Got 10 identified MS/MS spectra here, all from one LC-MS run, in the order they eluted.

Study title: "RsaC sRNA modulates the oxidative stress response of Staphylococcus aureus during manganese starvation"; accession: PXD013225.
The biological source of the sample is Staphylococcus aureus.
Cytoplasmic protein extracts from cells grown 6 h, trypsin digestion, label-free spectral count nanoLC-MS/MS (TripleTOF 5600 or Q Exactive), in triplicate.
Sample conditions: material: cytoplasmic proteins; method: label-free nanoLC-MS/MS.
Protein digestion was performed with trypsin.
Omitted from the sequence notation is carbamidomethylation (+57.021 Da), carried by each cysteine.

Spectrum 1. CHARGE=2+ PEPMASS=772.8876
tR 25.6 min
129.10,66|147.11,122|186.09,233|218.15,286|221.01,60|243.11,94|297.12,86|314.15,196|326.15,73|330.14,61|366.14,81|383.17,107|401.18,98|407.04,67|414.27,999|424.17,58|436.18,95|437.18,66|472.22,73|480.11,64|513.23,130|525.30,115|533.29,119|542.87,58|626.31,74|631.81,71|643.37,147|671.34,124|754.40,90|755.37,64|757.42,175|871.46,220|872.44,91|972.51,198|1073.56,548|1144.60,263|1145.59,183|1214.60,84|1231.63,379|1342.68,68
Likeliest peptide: ANQSATTNNTQPVAK, probability 0.99
Calculated mass: 1543.7590 Da
Interpreted peaks:
mz,ion
147.11,y1 +K
218.15,y2 +A
414.27,y4 +PV
643.37,y6 +TQ
757.42,y7 +N
871.46,y8 +N
972.51,y9 +T
1073.56,y10 +T
1144.60,y11 +A
1231.63,y12 +S
186.09,b2 +AN
314.15,b3 +Q
401.18,b4 +S
472.22,b5 +A
129.10,y1-H2O
525.30,y5-NH3
1214.60,y12-NH3
1342.68,y13-NH3
671.34,y13-H2O++
297.12,b3-NH3
383.17,b4-H2O
243.11,int. NQ

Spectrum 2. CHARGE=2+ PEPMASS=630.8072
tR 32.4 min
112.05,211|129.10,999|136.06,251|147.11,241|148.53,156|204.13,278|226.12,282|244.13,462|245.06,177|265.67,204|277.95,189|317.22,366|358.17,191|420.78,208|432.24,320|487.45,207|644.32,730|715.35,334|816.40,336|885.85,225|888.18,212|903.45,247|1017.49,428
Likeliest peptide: DKNSTAPDDIGK, probability 0.99
Calculated mass: 1259.5994 Da
Interpreted peaks:
mz,ion
147.11,y1 +K
204.13,y2 +G
317.22,y3 +I
432.24,y4 +D
644.32,y6 +PD
715.35,y7 +A
816.40,y8 +T
903.45,y9 +S
1017.49,y10 +N
244.13,b2 +DK
358.17,b3 +N
129.10,y1-H2O
226.12,b2-H2O

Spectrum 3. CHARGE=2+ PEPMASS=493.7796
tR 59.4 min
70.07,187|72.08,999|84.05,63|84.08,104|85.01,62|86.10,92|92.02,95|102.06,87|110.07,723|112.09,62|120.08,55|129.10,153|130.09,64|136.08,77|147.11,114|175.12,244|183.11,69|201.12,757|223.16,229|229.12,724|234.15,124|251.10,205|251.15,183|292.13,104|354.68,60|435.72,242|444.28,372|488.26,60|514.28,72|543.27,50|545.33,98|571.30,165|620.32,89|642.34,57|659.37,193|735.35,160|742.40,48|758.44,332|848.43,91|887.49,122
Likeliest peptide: VEVNTPLSK, probability 0.99
Calculated mass: 985.5444 Da
Interpreted peaks:
mz,ion
147.11,y1 +K
234.15,y2 +S
444.28,y4 +PL
545.33,y5 +T
659.37,y6 +N
758.44,y7 +V
887.49,y8 +E
229.12,b2 +VE
129.10,y1-H2O
130.09,y1-NH3
642.34,y6-NH3
201.12,a2
70.07,imm(P)
72.08,imm(V)
84.05,imm(E-H2O)
84.08,imm(K-NH3)
86.10,imm(L/I)
102.06,imm(E)

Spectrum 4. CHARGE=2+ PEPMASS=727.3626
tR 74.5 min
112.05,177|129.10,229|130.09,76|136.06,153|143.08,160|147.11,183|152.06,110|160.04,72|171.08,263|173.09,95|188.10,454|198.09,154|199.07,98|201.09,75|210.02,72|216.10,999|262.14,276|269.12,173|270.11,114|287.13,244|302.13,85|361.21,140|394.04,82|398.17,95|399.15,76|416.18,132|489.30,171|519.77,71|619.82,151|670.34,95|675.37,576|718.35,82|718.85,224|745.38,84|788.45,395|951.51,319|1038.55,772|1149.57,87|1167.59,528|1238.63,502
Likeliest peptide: NTAESYLGEKVDK, probability 0.99
Calculated mass: 1452.7096 Da
Interpreted peaks:
mz,ion
147.11,y1 +K
262.14,y2 +D
361.21,y3 +V
489.30,y4 +K
675.37,y6 +GE
788.45,y7 +L
951.51,y8 +Y
1038.55,y9 +S
519.77,y9++
1167.59,y10 +E
1238.63,y11 +A
619.82,y11++
670.34,y12++ +T
216.10,b2 +NT
287.13,b3 +A
416.18,b4 +E
129.10,y1-H2O
130.09,y1-NH3
198.09,b2-H2O
199.07,b2-NH3
269.12,b3-H2O
270.11,b3-NH3
398.17,b4-H2O
399.15,b4-NH3
188.10,a2
718.35,prec-H2O++
718.85,prec-NH3++
173.09,int. TA
201.09,int. AE
302.13,int. TAE

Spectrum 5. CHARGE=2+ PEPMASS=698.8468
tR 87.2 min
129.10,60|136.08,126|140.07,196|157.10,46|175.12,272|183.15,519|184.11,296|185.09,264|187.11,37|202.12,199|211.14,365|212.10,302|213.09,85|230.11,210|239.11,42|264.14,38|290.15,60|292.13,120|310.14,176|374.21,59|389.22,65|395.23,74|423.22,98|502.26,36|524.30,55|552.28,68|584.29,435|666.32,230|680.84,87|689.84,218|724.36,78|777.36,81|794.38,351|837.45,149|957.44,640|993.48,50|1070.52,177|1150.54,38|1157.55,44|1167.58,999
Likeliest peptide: QTPLYQNYVDR, probability 0.99
Calculated mass: 1395.6783 Da
Interpreted peaks:
mz,ion
175.12,y1 +R
290.15,y2 +D
389.22,y3 +V
552.28,y4 +Y
666.32,y5 +N
794.38,y6 +Q
957.44,y7 +Y
1070.52,y8 +L
1167.58,y9 +P
584.29,y9++
230.11,b2 +QT
777.36,y6-NH3
212.10,b2-H2O
213.09,b2-NH3
310.14,b3-NH3
423.22,b4-NH3
202.12,a2
689.84,prec-H2O++
183.15,int. PL-CO
211.14,int. PL
264.14,int. YQ-CO
292.13,int. YQ
374.21,int. PLY
502.26,int. PLYQ
136.08,imm(Y)

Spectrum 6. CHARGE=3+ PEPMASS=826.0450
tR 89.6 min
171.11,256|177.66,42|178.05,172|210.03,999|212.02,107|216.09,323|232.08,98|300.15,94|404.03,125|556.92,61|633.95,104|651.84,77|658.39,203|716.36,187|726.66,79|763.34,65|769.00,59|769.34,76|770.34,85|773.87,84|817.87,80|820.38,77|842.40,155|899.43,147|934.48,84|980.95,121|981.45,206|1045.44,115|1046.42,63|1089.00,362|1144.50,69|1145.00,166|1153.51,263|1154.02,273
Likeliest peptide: AVESEYNHDERTEEEPSVLSR, probability 0.90
Calculated mass: 2475.1150 Da
Interpreted peaks:
mz,ion
658.39,y6
651.84,y11++
716.36,y12++ +E
773.87,y13++ +D
842.40,y14++ +H
899.43,y15++ +N
980.95,y16++ +Y
1089.00,y18++ +SE
1153.51,y19++ +E
769.34,y19+++
171.11,b2 +AV
300.15,b3 +E
1144.50,y19-H2O++
1145.00,y19-NH3++
820.38,prec-NH3+++
981.45,y16++ 13C

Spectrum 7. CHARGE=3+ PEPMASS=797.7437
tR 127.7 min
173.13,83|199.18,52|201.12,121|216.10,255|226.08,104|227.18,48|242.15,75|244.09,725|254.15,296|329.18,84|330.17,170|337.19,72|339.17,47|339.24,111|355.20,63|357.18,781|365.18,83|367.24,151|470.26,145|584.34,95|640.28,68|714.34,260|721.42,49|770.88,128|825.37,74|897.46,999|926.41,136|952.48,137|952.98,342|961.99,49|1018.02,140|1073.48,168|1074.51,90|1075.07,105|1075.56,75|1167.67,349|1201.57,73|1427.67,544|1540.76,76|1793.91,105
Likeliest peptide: NEIIQPGVLPEKFTGQSACFR, probability 0.99
Calculated mass: 2390.2053 Da
Interpreted peaks:
mz,ion
640.28,y5
825.37,y7 +GQ
926.41,y8 +T
1073.48,y9 +F
1201.57,y10 +K
1427.67,y12 +PE
714.34,y12++
1540.76,y13 +L
770.88,y13++
1793.91,y16 +PGV
897.46,y16++
1018.02,y18++ +IQ
244.09,b2 +NE
357.18,b3 +I
470.26,b4 +I
952.48,y17-H2O++
952.98,y17-NH3++
226.08,b2-H2O
339.17,b3-H2O
216.10,a2
329.18,a3
199.18,int. II-CO
227.18,int. II
242.15,int. IQ
254.15,int. PGV
337.19,int. PEK-H2O
355.20,int. PEK
367.24,int. PGVL

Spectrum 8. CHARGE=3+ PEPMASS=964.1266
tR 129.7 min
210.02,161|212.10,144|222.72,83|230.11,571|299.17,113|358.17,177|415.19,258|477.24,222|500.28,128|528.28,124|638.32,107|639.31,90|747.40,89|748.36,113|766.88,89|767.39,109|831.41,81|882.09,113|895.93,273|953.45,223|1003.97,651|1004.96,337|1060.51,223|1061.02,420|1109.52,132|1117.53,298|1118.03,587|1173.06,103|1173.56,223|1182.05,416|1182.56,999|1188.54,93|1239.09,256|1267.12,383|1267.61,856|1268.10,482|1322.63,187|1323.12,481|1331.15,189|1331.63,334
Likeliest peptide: TQQGIENLTDEEAAEIIATDRDSSQR, probability 0.99
Calculated mass: 2889.3588 Da
Interpreted peaks:
mz,ion
477.24,y4
748.36,y6 +RD
766.88,y14++
831.41,y15++ +E
895.93,y16++ +E
953.45,y17++ +D
1003.97,y18++ +T
1060.51,y19++ +L
1117.53,y20++ +N
1182.05,y21++ +E
1267.12,y23++ +GI
1331.15,y24++ +Q
230.11,b2 +TQ
358.17,b3 +Q
415.19,b4 +G
528.28,b5 +I
1173.06,y21-H2O++
1173.56,y21-NH3++
1322.63,y24-NH3++
212.10,b2-H2O
639.31,b6-H2O
500.28,a5
299.17,int. QGI
767.39,y14++ 13C
1118.03,y20++ 13C
1182.56,y21++ 13C
1323.12,y24-NH3++ 13C

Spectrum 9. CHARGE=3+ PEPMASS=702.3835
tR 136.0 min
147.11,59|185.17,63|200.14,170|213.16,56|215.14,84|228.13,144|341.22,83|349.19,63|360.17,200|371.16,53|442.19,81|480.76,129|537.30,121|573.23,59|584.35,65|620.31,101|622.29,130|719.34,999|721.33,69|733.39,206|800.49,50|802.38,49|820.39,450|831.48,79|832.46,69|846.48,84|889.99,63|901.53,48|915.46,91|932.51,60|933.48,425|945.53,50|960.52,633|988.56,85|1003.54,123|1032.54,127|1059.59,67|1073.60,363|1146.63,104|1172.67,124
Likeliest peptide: NLLKAYGAELVLTPGSEAMK, probability 0.99
Calculated mass: 2104.1238 Da
Interpreted peaks:
mz,ion
147.11,y1 +K
349.19,y3 +AM
622.29,y6 +GSE
719.34,y7 +P
360.17,y7++
820.39,y8 +T
933.48,y9 +L
1032.54,y10 +V
228.13,b2 +NL
341.22,b3 +L
960.52,b9
480.76,b9++
1073.60,b10 +L
537.30,b10++
1172.67,b11 +V
802.38,y8-H2O
915.46,y9-H2O
200.14,a2
185.17,int. LV-CO
213.16,int. LV
215.14,int. LT
371.16,int. PGSE
442.19,int. PGSEA
573.23,int. PGSEAM

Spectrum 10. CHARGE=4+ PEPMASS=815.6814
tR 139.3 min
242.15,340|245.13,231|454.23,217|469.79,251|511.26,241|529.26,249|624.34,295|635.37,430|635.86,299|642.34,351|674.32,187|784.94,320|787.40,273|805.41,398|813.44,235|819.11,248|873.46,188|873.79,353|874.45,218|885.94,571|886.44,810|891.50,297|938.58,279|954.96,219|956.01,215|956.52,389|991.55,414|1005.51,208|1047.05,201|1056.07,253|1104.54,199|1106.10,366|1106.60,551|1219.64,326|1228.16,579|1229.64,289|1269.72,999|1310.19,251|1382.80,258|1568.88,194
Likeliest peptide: VAAADTIYPFTQAENVWLPNKNDIIEKAK, probability 0.90
Calculated mass: 3258.6925 Da
Interpreted peaks:
mz,ion
1269.72,y11
635.37,y11++
1382.80,y12 +L
1568.88,y13 +W
784.94,y13++
891.50,y15++ +NV
956.01,y16++ +E
991.55,y17++ +A
1106.10,y19++ +TQ
1228.16,y21++ +PF
819.11,y21+++
873.46,y22+++ +Y
242.15,b3 +VAA
529.26,b6 +ADT
642.34,b7 +I
805.41,b8 +Y
1047.05,y18-NH3++
1219.64,y21-NH3++
511.26,b6-H2O
624.34,b7-H2O
787.40,b8-H2O
245.13,int. PF
674.32,int. PFTQAE
873.79,y22+++ 13C
956.52,y16++ 13C
1106.60,y19++ 13C